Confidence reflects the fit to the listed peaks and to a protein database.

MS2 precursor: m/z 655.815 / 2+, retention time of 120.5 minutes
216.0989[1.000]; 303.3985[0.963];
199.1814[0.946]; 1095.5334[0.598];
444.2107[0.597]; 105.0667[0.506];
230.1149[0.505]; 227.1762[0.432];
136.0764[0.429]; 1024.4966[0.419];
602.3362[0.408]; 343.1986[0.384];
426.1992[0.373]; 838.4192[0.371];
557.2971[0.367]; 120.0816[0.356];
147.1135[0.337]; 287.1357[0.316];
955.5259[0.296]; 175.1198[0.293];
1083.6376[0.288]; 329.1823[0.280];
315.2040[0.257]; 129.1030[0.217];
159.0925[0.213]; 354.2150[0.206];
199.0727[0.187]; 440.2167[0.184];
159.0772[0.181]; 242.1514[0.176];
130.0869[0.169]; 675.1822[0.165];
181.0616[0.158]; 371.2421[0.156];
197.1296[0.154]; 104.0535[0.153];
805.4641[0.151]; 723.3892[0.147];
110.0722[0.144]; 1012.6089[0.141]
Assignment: SQAWDNFMALK 99%
Modifications: none; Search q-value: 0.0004; From protein: Probable 2-oxoadipate dehydrogenase complex component E1 homolog (Oadh, Q9VA02); Location: 175-185
Fragment matches: {"104.0535": "immonium M", "120.0816": "immonium F", "129.1030": "y1-18", "130.0869": "y1-17", "147.1135": "y1", "159.0925": "immonium W", "199.0727": "b2-17", "216.0989": "b2", "287.1357": "b3", "723.3892": "y6", "838.4192": "y7", "1024.4966": "y8", "1095.5334": "y9"}

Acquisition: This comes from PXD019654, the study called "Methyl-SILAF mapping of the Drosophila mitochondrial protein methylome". Sample source (organism): Drosophila melanogaster. Enzyme: trypsin. Fragmentation was done with HCD.